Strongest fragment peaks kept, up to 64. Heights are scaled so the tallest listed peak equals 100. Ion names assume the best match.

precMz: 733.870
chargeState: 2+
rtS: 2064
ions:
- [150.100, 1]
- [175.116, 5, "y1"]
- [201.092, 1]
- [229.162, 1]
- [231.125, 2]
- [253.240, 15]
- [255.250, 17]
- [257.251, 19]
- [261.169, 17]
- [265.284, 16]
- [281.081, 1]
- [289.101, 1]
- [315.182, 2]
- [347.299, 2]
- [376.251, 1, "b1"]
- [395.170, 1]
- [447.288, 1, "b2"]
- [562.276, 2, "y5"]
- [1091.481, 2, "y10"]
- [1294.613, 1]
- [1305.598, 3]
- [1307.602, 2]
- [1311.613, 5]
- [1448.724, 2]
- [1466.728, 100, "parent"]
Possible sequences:
1. [TMTpro]-AASQNEAC[Carbamidomethyl]GVR: fairly confident, 90%
Chemical formula: C52[13C]7H100N18[15N]2O21S
Bond coverage: 4 of 10
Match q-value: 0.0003
Residues the ladder does not order: S3-E6, A7-V10

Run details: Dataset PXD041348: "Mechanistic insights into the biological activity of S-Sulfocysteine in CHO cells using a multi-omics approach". Material from Cricetulus griseus was analysed. Conditions of this sample: run type: fraction series; strain: CHO-K1 GS; material: cells; extract: tryptic peptides, high pH reversed-phase fraction; fraction: fraction 1. Cleaved with trypsin. The mass spectrometer used for acquisition was timsTOF Pro.